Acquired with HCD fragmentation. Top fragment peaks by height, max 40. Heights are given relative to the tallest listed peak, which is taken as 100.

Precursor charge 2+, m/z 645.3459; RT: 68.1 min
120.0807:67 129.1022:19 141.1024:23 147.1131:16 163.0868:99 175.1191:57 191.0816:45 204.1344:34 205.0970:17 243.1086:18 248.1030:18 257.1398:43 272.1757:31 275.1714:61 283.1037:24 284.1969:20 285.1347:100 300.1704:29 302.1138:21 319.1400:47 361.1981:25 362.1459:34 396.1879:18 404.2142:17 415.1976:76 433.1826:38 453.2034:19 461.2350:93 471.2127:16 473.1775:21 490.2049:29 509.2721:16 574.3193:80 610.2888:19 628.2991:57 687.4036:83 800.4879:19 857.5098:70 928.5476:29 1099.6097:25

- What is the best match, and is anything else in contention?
  (carb)-FGNAGLLLGEAGK (confidence 99%)

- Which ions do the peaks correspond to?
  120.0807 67 immonium F
129.1022 19 y1-H2O
141.1024 23 unassigned
147.1131 16 y1
163.0868 99 a1
175.1191 57 unassigned
191.0816 45 b1
204.1344 34 y2
205.0970 17 unassigned
243.1086 18 internal-GNA
248.1030 18 b2
257.1398 43 unassigned
272.1757 31 unassigned
275.1714 61 y3
283.1037 24 unassigned
284.1969 20 internal-GLL
285.1347 100 unassigned
300.1704 29 unassigned
302.1138 21 unassigned
319.1400 47 unassigned
361.1981 25 unassigned
362.1459 34 b3
396.1879 18 unassigned
404.2142 17 y4
415.1976 76 unassigned
433.1826 38 b4
453.2034 19 unassigned
461.2350 93 y5
471.2127 16 unassigned
473.1775 21 b5-NH3
490.2049 29 b5
509.2721 16 unassigned
574.3193 80 y6
610.2888 19 unassigned
628.2991 57 unassigned
687.4036 83 y7
800.4879 19 y8
857.5098 70 y9
928.5476 29 y10
1099.6097 25 y12

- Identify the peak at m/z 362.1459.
  The peak at m/z 362.1459 is assigned to b3, which represents the first 3 residues (FGN), charge 1+.

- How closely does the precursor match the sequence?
  Calculated m/z: 645.3461; error: -0.2 ppm.